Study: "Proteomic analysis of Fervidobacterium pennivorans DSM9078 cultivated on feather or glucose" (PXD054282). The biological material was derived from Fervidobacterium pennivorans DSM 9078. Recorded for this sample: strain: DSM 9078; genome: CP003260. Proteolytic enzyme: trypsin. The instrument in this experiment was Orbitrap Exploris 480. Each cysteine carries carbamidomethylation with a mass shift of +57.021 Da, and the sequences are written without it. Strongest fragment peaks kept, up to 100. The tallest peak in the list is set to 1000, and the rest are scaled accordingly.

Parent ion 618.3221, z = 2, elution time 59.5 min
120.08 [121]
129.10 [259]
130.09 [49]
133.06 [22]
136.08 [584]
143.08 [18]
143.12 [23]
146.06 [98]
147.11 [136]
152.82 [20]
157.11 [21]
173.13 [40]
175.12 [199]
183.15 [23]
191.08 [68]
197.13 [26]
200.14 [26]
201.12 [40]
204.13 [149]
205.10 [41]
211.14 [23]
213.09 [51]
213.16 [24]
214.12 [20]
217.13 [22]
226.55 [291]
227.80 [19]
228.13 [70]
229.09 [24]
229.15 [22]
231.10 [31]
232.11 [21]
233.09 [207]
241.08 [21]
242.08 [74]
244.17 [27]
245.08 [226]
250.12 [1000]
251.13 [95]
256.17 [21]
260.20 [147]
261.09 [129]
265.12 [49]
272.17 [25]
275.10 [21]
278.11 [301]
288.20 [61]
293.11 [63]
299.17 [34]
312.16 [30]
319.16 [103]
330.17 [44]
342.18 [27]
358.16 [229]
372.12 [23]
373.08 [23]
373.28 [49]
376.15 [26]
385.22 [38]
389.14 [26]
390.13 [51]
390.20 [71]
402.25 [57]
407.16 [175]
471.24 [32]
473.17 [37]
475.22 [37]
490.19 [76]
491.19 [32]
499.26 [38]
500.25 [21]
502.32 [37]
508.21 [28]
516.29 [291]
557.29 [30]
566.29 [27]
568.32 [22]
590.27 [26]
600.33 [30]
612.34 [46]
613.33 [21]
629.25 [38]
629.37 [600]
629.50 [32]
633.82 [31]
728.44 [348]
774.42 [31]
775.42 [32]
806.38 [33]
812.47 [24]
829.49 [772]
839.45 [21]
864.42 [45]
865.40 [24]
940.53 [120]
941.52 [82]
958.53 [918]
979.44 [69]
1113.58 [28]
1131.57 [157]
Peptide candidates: {"NYETVLNNIR": "almost certain"}
PTMs: none
Elemental formula: C53H86N16O18
Mass error: -0.8 ppm
From protein: Pyridoxal phosphate homeostasis protein (Ferpe_0394, H9UAJ1)
Protein's organism: Fervidobacterium pennivorans
Matched peaks:
Y immonium 136.08
y1-H2O 157.11
TV-CO internal 173.13
y1 175.12
LN-CO internal 200.14
TV internal 201.12
ET-H2O internal 213.09
VL internal 213.16
LN internal 228.13
NN internal 229.09
ET internal 231.10
a2 250.12
b2-NH3 261.09
YE-CO internal 265.12
YE-H2O internal 275.10
b2 278.11
y2 288.20
YE internal 293.11
ETV-H2O internal 312.16
ETV internal 330.17
LNN internal 342.18
y3-NH3 385.22
b3-H2O 389.14
b3-NH3 390.13
y3 402.25
b3 407.16
b4-H2O 490.19
y4-NH3 499.26
y4 516.29
y5-NH3 612.34
y5 629.37
y6 728.44
y7-NH3 812.47
y7 829.49
y8-H2O 940.53
y8 958.53